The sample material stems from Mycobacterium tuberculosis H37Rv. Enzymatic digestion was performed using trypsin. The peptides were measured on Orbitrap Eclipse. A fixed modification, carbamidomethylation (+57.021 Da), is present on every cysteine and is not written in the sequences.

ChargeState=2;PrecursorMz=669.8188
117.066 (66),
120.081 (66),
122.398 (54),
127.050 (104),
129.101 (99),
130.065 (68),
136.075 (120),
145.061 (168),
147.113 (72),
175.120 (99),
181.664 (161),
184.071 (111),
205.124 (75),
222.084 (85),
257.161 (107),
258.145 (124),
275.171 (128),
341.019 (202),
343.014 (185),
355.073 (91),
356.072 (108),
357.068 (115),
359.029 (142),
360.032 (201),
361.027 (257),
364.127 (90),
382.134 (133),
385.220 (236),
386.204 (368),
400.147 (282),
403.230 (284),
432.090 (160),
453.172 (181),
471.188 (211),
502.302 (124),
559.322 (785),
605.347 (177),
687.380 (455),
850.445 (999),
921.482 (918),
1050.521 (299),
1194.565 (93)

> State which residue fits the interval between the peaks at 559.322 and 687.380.
The residue mass of glutamine (Q) is 128.059, which matches the gap of 128.058.

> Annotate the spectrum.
{"y1 +K": 147.113, "y2 +Q": 275.171, "y3 +Q": 403.230, "y4 +V": 502.302, "y5 +G": 559.322, "y6 +Q": 687.380, "y7 +Y": 850.445, "y8 +A": 921.482, "y9 +E": 1050.521, "y11 +GS": 1194.565, "b2 +GS": 145.061, "y1-H2O": 129.101, "y2-H2O": 257.161, "y2-NH3": 258.145, "y3-H2O": 385.220, "y3-NH3": 386.204, "b2-H2O": 127.050, "b3-H2O": 184.071, "b5-H2O": 400.147, "b6-H2O": 471.188, "a2": 117.066, "immonium Y": 136.075}

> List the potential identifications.
GSGSEAYQGVQQK (secure)

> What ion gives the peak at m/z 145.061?
The annotation at m/z 145.061 is b2, which stands for the first 2 residues (GS), charge 1+.

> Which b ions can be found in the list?
b2.